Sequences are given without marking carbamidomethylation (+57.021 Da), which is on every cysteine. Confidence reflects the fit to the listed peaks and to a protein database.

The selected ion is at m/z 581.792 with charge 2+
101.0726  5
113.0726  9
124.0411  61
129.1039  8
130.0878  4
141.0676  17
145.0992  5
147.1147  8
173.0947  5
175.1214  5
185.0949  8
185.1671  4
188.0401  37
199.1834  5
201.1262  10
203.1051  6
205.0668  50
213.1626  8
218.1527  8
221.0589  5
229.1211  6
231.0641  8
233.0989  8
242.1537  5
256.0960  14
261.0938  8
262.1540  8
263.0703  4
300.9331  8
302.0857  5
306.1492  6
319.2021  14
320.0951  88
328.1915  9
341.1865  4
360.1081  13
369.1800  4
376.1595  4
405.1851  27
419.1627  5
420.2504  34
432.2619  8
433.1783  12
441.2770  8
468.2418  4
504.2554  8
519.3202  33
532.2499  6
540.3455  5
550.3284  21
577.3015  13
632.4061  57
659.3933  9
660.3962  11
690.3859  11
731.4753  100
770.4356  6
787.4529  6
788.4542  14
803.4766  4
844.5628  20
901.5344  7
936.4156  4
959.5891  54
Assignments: 175.1214: y1 | 262.1540: y2 | 577.3015: y5 | 690.3859: y6 | 803.4766: y7 | 231.0641: b2 | 360.1081: b3
Call: DDELITVDSR, probability 0.90
Explained intensity: 6%
Cleavages seen: 6 of 9
Probably co-isolated: GM(ox)DIVIVTTAK, charge 2, m/z 582.33; its peaks: 147.1147: y1 | 205.0668: b2 | 218.1527: y2 | 319.2021: y3 | 320.0951: b3 | 420.2504: y4 | 433.1783: b4 | 519.3202: y5 | 532.2499: b5 | 632.4061: y6 | 731.4753: y7 | 844.5628: y8 | 959.5891: y9

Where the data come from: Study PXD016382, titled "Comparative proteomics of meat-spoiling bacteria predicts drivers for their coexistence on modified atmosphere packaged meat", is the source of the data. Recorded for this sample: material: bacterial cells; medium: meat simulation medium; time: exponential growth phase. Proteolytic enzyme: trypsin. The measurements used Q Exactive HF-X as the mass spectrometer and HCD for fragmentation.